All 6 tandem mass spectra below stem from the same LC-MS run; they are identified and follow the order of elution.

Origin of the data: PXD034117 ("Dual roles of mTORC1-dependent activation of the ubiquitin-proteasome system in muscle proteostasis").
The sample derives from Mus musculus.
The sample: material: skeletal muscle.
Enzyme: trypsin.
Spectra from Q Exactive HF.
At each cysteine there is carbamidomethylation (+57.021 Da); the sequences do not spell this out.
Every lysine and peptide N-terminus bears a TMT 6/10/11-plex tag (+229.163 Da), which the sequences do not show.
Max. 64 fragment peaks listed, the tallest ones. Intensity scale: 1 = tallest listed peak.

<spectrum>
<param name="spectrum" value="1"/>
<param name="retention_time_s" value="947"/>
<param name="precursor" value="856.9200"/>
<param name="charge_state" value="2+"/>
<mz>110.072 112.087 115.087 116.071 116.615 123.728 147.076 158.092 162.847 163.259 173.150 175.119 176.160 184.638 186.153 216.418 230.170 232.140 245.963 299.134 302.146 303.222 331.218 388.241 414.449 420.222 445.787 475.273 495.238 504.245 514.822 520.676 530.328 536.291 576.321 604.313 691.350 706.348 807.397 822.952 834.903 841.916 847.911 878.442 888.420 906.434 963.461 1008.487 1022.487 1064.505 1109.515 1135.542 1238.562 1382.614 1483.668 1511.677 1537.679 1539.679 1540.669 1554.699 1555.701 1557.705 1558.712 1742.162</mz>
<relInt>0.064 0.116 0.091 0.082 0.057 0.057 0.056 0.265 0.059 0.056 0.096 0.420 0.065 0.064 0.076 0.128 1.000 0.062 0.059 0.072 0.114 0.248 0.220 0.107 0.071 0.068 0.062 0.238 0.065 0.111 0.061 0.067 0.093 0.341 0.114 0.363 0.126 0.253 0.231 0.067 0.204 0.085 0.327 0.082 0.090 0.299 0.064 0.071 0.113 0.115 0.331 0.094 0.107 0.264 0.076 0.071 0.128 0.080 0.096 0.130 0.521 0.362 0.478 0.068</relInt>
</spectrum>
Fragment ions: 230.170: intact tag; 175.119: y(1); 604.313: b(4); 1109.515: y(12); 847.911: p-H2O++; 906.434: b(7); 158.092: y(1)-NH3; 1382.614: y(15); 706.348: y(8); 303.222: a(1); 475.273: b(3); 807.397: y(9); 331.218: b(1); 691.350: b(5); 112.087: imm R-NH3; 1064.505: b(9); 302.146: y(3)-NH3; 576.321: a(4); 1022.487: y(11); 388.241: b(2); 1238.562: y(13); 1135.542: b(10); 888.420: b(7)-H2O; 878.442: a(7); 420.222: y(4); 232.140: y(2)
ID: TGSESSQTGASATSGR 0.99
Share of listed intensity explained: 56%
Bonds covered: 12 of 15
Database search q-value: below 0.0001
Protein: Eukaryotic translation initiation factor 4B (Eif4b, Q8BGD9)
Residues: 420-435
Taxon: Mus musculus
Neutral mass: 1711.825 Da

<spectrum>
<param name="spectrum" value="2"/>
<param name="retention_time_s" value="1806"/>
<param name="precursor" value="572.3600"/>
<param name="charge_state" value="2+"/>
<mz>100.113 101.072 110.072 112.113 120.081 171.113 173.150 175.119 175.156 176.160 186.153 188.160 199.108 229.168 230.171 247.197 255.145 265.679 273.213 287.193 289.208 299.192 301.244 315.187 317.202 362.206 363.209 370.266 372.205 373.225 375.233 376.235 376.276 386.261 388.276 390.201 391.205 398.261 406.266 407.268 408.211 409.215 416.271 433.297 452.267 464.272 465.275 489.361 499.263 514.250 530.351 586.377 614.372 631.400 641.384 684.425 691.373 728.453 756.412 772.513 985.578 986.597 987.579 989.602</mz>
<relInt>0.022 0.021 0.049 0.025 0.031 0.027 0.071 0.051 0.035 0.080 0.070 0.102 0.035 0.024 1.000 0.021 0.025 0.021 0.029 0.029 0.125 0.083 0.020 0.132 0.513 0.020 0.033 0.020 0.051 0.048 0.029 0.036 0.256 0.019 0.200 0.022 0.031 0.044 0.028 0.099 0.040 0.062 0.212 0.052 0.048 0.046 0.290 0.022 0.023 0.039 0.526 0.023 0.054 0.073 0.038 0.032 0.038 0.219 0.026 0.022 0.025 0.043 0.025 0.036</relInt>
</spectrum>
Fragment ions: 230.171: intact tag; 530.351: y(3); 317.202: b(1); 376.276: y(1); 728.453: y(5); 416.271: b(2); 388.276: a(2); 289.208: a(1); 631.400: y(4); 614.372: b(4); 433.297: y(2); 398.261: b(2)-H2O; 199.108: internal-PT; 171.113: internal-PT-CO; 586.377: a(4)
ID: SVPTPGK 0.90
Share of listed intensity explained: 60%
Bonds covered: 6 of 6
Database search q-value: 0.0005
Protein: Transmembrane protein 88 (Tmem88, Q9D0N8)
Residues: 150-156
Taxon: Mus musculus
Neutral mass: 1142.705 Da

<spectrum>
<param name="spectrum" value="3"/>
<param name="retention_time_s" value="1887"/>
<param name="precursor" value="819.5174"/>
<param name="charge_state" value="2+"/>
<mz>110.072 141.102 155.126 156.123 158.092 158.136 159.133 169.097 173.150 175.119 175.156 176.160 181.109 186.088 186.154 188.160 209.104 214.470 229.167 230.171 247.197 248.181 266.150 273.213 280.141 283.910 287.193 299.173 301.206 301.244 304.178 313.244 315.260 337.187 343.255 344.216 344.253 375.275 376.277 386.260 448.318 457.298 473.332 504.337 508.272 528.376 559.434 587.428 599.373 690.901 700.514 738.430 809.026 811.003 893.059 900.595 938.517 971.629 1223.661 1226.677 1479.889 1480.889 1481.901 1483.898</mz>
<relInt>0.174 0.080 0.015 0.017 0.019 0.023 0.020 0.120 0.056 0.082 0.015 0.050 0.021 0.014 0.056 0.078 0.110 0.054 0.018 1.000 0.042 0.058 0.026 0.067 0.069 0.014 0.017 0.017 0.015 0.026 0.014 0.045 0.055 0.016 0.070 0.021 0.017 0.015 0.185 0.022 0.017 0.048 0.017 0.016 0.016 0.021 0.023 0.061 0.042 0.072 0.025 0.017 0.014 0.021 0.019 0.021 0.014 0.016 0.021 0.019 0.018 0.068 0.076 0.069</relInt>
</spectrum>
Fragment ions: 230.171: intact tag; 376.277: y(1); 343.255: b(1); 315.260: a(1); 700.514: b(2); 811.003: p-NH3++; 900.595: b(4); 738.430: y(4); 971.629: b(5); 504.337: y(2); 938.517: y(6)
ID: LKAEAYQK 0.90
Share of listed intensity explained: 40%
Bonds covered: 6 of 7
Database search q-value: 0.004
Protein: Flotillin-2 (Flot2, Q60634)
Residues: 343-350
Taxon: Mus musculus
Neutral mass: 1637.020 Da

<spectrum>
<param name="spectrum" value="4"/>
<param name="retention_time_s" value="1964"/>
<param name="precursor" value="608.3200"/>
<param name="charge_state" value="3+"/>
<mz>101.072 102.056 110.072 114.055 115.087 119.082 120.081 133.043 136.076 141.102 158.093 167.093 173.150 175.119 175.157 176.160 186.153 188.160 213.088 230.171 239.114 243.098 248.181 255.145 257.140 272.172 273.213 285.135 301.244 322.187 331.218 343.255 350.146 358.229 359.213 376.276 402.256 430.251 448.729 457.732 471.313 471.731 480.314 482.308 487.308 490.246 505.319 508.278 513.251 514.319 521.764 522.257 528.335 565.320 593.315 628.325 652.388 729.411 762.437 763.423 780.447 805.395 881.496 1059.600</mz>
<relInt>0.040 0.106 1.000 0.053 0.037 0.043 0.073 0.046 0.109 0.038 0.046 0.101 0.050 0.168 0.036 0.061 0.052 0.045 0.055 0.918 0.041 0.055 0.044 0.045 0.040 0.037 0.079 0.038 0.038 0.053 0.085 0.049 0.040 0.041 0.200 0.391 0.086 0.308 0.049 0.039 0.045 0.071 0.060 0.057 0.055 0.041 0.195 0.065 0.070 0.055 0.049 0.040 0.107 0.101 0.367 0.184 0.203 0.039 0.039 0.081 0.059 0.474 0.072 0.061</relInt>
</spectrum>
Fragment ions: 110.072: imm H; 230.171: intact tag; 805.395: b(5); 376.276: y(1); 593.315: b(3); 430.251: b(2); 652.388: y(3); 359.213: b(1); 505.319: y(2); 136.076: imm Y; 102.056: imm E; 565.320: a(3); 402.256: a(2); 331.218: a(1); 763.423: y(4)-NH3; 120.081: imm F; 881.496: y(5); 471.731: b(6)++; 513.251: b(7)-H2O++; 780.447: y(4); 213.088: internal-PD; 487.308: y(2)-H2O; 239.114: internal-HT; 350.146: internal-PDH; 522.257: b(7)++; 101.072: imm Q; 762.437: y(4)-H2O
ID: EAYPDHTQFEK 0.99
Share of listed intensity explained: 71%
Bonds covered: 9 of 10
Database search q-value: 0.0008
Protein: Thymocyte nuclear protein 1 (Thyn1, Q91YJ3)
Residues: 133-143
Taxon: Mus musculus
Neutral mass: 1821.938 Da

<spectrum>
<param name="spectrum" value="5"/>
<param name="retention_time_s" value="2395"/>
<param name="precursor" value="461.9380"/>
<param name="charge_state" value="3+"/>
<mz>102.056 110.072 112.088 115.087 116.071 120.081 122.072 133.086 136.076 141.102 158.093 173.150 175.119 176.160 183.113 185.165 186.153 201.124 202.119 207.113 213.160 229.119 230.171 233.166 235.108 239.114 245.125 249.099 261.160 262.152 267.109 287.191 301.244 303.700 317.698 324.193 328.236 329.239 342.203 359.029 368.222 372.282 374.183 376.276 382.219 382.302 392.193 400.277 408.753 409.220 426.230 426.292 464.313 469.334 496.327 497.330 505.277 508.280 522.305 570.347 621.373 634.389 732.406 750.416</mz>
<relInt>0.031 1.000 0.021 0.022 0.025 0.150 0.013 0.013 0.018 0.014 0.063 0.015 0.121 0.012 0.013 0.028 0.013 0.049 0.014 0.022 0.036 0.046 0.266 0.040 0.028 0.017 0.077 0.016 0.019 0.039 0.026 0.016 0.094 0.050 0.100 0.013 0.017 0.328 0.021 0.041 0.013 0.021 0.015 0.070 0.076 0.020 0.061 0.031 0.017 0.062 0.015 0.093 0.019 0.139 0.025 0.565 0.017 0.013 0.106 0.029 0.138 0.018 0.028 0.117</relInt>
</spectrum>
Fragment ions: 110.072: imm H; 497.330: b(3); 329.239: b(1); 230.171: intact tag; 120.081: imm F; 469.334: a(3); 621.373: y(5); 175.119: y(1); 750.416: y(6); 522.305: y(4); 317.698: b(4)++; 301.244: a(1); 426.292: b(2); 245.125: y(2)-NH3; 382.219: b(5)++; 158.093: y(1)-NH3; 409.220: y(3); 392.193: y(3)-NH3; 201.124: internal-EV-CO; 229.119: internal-EV; 233.166: internal-LF-CO; 262.152: y(2); 213.160: internal-VL; 102.056: imm E; 235.108: internal-FS; 185.165: internal-VL-CO; 732.406: y(6)-H2O; 267.109: internal-HE; 207.113: internal-FS-CO; 342.203: internal-EVL; 112.088: imm R-NH3; 261.160: internal-LF; 634.389: b(4); 239.114: internal-HE-CO; 505.277: y(4)-NH3; 249.099: internal-HE-H2O; 324.193: internal-EVL-H2O
ID: VPAHEVLFSR 0.99
Share of listed intensity explained: 87%
Bonds covered: 9 of 9
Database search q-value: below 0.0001
Protein: Dysferlin (Dysf, Q9ESD7)
Residues: 819-828
Taxon: Mus musculus
Neutral mass: 1382.792 Da

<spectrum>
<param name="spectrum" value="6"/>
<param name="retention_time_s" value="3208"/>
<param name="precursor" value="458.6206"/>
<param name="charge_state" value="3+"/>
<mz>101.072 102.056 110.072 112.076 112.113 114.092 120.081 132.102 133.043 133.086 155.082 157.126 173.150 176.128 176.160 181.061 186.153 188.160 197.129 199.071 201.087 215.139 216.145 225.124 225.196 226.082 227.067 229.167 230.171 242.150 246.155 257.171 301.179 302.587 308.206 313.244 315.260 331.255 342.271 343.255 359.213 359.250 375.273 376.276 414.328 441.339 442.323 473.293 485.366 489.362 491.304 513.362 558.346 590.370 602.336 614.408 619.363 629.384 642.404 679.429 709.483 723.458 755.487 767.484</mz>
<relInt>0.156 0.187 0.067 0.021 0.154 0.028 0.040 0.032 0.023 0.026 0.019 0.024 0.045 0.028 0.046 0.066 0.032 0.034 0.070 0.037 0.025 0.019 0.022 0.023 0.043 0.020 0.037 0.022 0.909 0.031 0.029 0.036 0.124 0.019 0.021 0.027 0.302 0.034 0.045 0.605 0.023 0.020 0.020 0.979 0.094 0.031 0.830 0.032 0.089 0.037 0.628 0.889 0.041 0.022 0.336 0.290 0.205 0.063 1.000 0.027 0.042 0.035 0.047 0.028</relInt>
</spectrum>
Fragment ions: 642.404: b(4); 376.276: y(1); 230.171: intact tag; 513.362: b(3); 442.323: b(2); 491.304: y(2); 343.255: b(1); 602.336: y(3)-NH3; 315.260: a(1); 614.408: a(4); 619.363: y(3); 102.056: imm E; 101.072: imm Q; 301.179: y(3)-H2O++; 414.328: a(2); 485.366: a(3); 755.487: b(5); 473.293: y(2)-H2O; 242.150: internal-LQ; 246.155: y(2)++; 201.087: internal-AE; 359.250: y(1)-NH3
ID: IVAELQDK 0.99
Share of listed intensity explained: 84%
Bonds covered: 7 of 7
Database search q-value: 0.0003
Neutral mass: 1372.840 Da